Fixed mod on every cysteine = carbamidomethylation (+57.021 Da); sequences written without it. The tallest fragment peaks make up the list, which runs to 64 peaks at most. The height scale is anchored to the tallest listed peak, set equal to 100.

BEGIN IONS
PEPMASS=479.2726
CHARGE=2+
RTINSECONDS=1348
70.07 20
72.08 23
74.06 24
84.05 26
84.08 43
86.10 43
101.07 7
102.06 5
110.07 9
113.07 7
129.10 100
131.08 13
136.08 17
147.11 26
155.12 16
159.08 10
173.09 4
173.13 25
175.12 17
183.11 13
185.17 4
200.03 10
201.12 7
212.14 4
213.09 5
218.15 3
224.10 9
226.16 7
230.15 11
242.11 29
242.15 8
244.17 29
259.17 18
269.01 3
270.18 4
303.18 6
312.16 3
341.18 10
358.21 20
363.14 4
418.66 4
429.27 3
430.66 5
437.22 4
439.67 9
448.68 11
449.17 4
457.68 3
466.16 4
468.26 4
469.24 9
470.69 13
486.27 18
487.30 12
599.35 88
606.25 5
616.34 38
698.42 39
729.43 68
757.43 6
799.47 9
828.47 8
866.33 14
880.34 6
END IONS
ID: ASTVLQNPK
How sure: very high
Not ruled out: none found
Calculated monoisotopic mass: 956.5291 Da; Cleavages seen: 7 of 8; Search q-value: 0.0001
Peak annotations: 129.10 is y1-H2O | 599.35 is y5 | 86.10 is imm(L/I) | 84.08 is imm(K-NH3) | 698.42 is y6 | 242.11 is b3-H2O | 244.17 is y2 | 84.05 is imm(Q-NH3) | 147.11 is y1 | 74.06 is imm(T) | 72.08 is imm(V) | 70.07 is imm(P) | 358.21 is y3 | 486.27 is y4 | 131.08 is a2 | 159.08 is b2 | 341.18 is b4-H2O | 469.24 is y4-NH3 | 799.47 is y7 | 101.07 is imm(Q) | 226.16 is y2-H2O | 468.26 is y4-H2O

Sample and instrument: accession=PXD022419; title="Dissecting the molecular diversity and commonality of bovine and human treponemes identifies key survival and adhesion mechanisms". Sample details: organism: Treponema phagedenis; material: cell pellet. Cleaved with trypsin. Spectrometer: Q Exactive.